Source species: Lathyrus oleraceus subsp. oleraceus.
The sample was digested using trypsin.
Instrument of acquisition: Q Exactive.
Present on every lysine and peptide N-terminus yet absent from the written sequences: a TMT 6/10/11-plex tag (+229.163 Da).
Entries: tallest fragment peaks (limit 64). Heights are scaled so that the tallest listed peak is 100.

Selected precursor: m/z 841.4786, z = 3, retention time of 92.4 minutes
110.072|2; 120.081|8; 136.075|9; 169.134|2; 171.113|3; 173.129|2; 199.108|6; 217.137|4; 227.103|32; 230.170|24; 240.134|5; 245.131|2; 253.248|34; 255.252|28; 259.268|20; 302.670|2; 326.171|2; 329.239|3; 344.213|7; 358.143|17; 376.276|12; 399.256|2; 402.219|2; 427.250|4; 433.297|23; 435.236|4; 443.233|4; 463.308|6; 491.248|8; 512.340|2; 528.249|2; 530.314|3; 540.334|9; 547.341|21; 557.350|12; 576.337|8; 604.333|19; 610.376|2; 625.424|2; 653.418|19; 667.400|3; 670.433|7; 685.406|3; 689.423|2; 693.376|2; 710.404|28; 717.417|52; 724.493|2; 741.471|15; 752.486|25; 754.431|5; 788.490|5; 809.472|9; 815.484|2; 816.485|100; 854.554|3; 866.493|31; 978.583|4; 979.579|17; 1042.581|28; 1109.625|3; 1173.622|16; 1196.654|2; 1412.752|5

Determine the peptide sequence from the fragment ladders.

The precursor has m/z 841.4786 and charge 3+, which gives a neutral mass of 2521.414 Da.

The y series goes from the C-terminus, and its starting value is water plus a proton (19.018):
y1 376.276: +357.258 = K(+229.16)
y2 433.297: +57.021 = G
y3 547.341: +114.044 = N
y4 710.404: +163.063 = Y
y5 809.472: +99.068 = V
y6 866.493: +57.021 = G
y7 979.579: +113.086 = L/I
Gap between the last y ion and the whole peptide (MH+): 1542.84 = a gap of unknown composition

b series, read from the N-terminus, starting from a proton (1.007):
b1 344.213: +343.206 = N with the terminal +229.16
b2 491.248: +147.035 = M(+15.99)
b3 604.333: +113.085 = L/I
b4 717.417: +113.084 = L/I
b5 816.485: +99.068 = V
b7 1042.581: +226.096 = a mass that would fit E + P
b8 1173.622: +131.041 = M

Given the precursor mass, the b ion at 1173.622 and the y ion at 979.579 break bonds that are 370.23 apart: a gap of unknown composition

So far the sequence reads NM(+15.99)LLV{226.096}M{370.23}LGVYNGK, with masses in place of the unread parts. Mass does not tell L from I, so L stands for either.

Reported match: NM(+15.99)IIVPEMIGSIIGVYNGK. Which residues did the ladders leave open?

226.096: PE, 226.095 by calculation
370.23: IGSI, 370.222 by calculation
The peptide's calculated mass is 2521.405 Da.

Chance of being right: 99%
Annotated peaks: Y immonium (136.075) | int. IG (171.113) | int. PE-CO (199.108) | int. MI-CO (217.137) | int. PE (227.103) | whole tag (230.170) | int. MI (245.131) | int. VPE (326.171) | b1 (344.213) | int. PEM (358.143) | y1 (376.276) | b2-CH4SO (427.250) | y2 (433.297) | b2 (491.248) | int. PEMIG (528.249) | y3-NH3 (530.314) | b3-CH4SO (540.334) | y3 (547.341) | a3 (576.337) | b3 (604.333) | b4-CH4SO (653.418) | a4 (689.423) | y4-NH3 (693.376) | y4 (710.404) | b4 (717.417) | b5-CH4SO (752.486) | a5 (788.490) | y5 (809.472) | b5 (816.485) | y6 (866.493) | b7-CH4SO (978.583) | y7 (979.579) | b7 (1042.581) | b8-CH4SO (1109.625) | b8 (1173.622) | b11-H2O (1412.752)